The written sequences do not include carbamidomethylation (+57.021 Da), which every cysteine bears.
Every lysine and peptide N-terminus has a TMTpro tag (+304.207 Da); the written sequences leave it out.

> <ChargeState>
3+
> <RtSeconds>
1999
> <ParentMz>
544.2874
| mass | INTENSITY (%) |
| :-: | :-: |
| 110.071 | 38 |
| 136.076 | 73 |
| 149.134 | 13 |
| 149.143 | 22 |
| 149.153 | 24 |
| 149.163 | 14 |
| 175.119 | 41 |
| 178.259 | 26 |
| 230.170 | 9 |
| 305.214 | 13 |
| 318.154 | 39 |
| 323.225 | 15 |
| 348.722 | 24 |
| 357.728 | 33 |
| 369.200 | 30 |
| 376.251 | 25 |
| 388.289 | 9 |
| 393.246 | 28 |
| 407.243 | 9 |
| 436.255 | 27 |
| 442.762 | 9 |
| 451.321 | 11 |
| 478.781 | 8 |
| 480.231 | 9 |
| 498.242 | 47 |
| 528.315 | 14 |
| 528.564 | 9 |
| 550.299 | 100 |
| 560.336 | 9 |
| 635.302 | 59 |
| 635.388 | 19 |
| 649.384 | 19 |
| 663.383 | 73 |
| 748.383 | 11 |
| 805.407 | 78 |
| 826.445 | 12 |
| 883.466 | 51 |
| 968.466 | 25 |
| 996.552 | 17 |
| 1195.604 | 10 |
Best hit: MNLYGLHEGHR
Estimated confidence: almost certain
Alternatives: n/a
Theoretical neutral mass: 1629.8370 Da | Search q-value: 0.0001 | Precursor neutral mass: 1629.840 Da | Order not fixed by the main ion series: G9-H10
Fragment ions:
m/z 110.071: imm H
m/z 136.076: imm Y
m/z 175.119: y1
m/z 305.214: whole tag
m/z 318.154: y5^2+
m/z 369.200: y3
m/z 436.255: b1
m/z 480.231: y4-H2O
m/z 498.242: y4
m/z 550.299: b2
m/z 635.302: y5
m/z 635.388: a3
m/z 663.383: b3
m/z 748.383: y6
m/z 805.407: y7
m/z 826.445: b4
m/z 883.466: b5
m/z 968.466: y8
m/z 996.552: b6
m/z 1195.604: y10

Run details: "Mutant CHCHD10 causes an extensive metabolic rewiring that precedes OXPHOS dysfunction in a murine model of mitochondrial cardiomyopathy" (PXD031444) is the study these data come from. Biological source: Mus musculus. The sample: material: heart. Protein cleavage by trypsin. Which instrument and fragmentation? Orbitrap Fusion Lumos and HCD.